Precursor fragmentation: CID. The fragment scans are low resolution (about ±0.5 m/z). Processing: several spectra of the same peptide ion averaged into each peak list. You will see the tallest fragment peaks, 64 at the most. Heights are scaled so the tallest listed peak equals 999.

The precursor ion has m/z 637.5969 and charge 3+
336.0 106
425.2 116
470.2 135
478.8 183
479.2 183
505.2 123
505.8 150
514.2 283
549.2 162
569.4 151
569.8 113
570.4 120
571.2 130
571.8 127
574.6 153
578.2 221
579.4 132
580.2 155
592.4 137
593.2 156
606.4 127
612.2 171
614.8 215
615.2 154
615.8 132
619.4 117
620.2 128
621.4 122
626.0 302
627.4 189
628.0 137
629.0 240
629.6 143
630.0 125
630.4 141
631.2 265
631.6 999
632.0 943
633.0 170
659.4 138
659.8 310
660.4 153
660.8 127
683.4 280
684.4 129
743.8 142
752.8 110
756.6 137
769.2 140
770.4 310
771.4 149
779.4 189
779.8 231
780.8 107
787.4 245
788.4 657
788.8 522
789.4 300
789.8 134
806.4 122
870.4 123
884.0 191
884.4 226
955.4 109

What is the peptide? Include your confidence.
GDYPC(+57.02)YQAWSGNSSYR - firm

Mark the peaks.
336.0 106 ?
425.2 116 y3
470.2 135 ?
478.8 183 ?
479.2 183 ?
505.2 123 ?
505.8 150 ?
514.2 283 y9^2+
549.2 162 ?
569.4 151 ?
569.8 113 ?
570.4 120 ?
571.2 130 ?
571.8 127 ?
574.6 153 ?
578.2 221 ?
579.4 132 ?
580.2 155 ?
592.4 137 ?
593.2 156 b5
606.4 127 ?
612.2 171 ?
614.8 215 b10^2+
615.2 154 ?
615.8 132 ?
619.4 117 ?
620.2 128 ?
621.4 122 ?
626.0 302 ?
627.4 189 ?
628.0 137 ?
629.0 240 ?
629.6 143 ?
630.0 125 ?
630.4 141 ?
631.2 265 ?
631.6 999 prec-H2O^3+
632.0 943 ?
633.0 170 ?
659.4 138 ?
659.8 310 y11^2+
660.4 153 ?
660.8 127 ?
683.4 280 y6
684.4 129 y6 M+1
743.8 142 b13^2+
752.8 110 ?
756.6 137 ?
769.2 140 ?
770.4 310 y7
771.4 149 y7 M+1
779.4 189 ?
779.8 231 ?
780.8 107 ?
787.4 245 b14^2+
788.4 657 y13^2+
788.8 522 ?
789.4 300 ?
789.8 134 ?
806.4 122 ?
870.4 123 ?
884.0 191 ?
884.4 226 b7
955.4 109 b8